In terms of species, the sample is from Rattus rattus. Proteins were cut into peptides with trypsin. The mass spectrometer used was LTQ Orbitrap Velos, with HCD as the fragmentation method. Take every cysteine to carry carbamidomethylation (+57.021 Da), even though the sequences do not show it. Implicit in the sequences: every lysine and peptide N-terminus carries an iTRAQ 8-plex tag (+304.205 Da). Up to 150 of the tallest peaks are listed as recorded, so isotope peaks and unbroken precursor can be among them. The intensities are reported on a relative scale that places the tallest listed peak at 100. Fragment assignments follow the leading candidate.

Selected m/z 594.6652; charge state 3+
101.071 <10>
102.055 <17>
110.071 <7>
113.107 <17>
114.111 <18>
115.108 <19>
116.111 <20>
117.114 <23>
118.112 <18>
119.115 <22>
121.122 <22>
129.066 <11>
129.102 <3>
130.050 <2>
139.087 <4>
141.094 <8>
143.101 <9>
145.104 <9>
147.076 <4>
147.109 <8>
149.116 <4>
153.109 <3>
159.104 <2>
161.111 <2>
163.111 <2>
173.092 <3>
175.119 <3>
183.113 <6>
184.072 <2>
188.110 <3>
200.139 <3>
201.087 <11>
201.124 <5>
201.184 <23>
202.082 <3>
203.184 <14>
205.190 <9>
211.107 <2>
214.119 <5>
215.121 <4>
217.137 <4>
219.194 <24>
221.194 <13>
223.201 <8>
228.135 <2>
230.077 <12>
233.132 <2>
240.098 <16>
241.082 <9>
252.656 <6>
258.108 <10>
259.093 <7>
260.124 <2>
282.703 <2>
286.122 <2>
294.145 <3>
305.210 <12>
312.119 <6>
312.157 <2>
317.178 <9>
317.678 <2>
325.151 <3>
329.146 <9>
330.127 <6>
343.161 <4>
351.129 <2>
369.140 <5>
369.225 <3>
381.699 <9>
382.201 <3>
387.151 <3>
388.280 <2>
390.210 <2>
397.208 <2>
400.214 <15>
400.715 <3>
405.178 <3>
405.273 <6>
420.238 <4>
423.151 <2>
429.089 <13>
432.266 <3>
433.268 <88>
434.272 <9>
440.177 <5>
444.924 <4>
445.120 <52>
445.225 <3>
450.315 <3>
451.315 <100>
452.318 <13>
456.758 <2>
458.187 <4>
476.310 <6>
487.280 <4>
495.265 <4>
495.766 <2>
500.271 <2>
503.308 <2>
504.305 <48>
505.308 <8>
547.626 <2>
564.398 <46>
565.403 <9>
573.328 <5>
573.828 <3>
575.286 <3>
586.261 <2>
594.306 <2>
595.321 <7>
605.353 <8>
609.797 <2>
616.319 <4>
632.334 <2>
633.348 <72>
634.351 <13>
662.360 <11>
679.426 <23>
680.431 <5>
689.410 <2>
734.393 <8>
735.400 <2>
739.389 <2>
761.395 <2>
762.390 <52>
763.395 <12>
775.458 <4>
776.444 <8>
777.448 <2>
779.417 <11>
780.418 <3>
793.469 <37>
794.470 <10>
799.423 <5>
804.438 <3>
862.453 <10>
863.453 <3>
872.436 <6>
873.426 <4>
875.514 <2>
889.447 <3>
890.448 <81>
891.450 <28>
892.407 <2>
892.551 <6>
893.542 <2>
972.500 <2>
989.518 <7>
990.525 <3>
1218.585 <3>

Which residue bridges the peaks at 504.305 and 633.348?
Measured gap 129.043 versus residue mass 129.043: a match to glutamate (E).

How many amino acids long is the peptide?
Peptide length = 10 residues.

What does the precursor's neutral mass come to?
1780.974 Da, from (m/z − 1.00728) × 3.

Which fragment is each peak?
y1 at 451.315; y2 at 564.398; y2++ at 282.703; y3 at 679.426; y4 at 793.469; b1 at 433.268; b2 at 504.305; b3 at 633.348; b4 at 762.390; b5 at 890.448; b6 at 989.518; b8 at 1218.585; y4-H2O at 775.458; y4-NH3 at 776.444; y5-NH3 at 875.514; b2-NH3 at 487.280; b3-NH3 at 616.319; b5-H2O at 872.436; b5-NH3 at 873.426; a1 at 405.273; a2 at 476.310; a3 at 605.353; a4 at 734.393; a5 at 862.453; int. AE-CO at 173.092; int. QV-CO at 200.139; int. AE at 201.087; int. ND-CO at 202.082; int. VN at 214.119; int. QV at 228.135; int. ND at 230.077; int. EQ-H2O at 240.098; int. EE-H2O at 241.082; int. EQ at 258.108; int. EE at 259.093; int. AEE-H2O at 312.119; int. VND at 329.146; int. AEE at 330.127; int. NDL at 343.161; int. EEQ-H2O at 369.140; int. EEQ at 387.151; int. AEEQ at 458.187; immonium Q at 101.071; immonium E at 102.055; whole tag at 305.210; tag reporter at 113.107; tag reporter at 114.111; tag reporter at 115.108; tag reporter at 116.111; tag reporter at 117.114; tag reporter at 118.112; tag reporter at 119.115; tag reporter at 121.122; b1 iso1 at 434.272; y1 iso1 at 452.318; b2 iso1 at 505.308; y2 iso1 at 565.403; b3 iso1 at 634.351; y3 iso1 at 680.431; a4 iso1 at 735.400; b4 iso1 at 763.395; y4-NH3 iso1 at 777.448; y4 iso1 at 794.470; a5 iso1 at 863.453; b5 iso1 at 891.450; b6 iso1 at 990.525

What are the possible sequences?
QAEEQVNDLK
Confidence: 0.99

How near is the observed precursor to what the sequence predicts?
The m/z should be 594.6666 in theory, so the error is -2.4 ppm.

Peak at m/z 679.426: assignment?
The peak at m/z 679.426 is y3: the last 3 residues (DLK), charge 1+.

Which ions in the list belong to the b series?
b1, b2, b3, b4, b5, b6 and b8.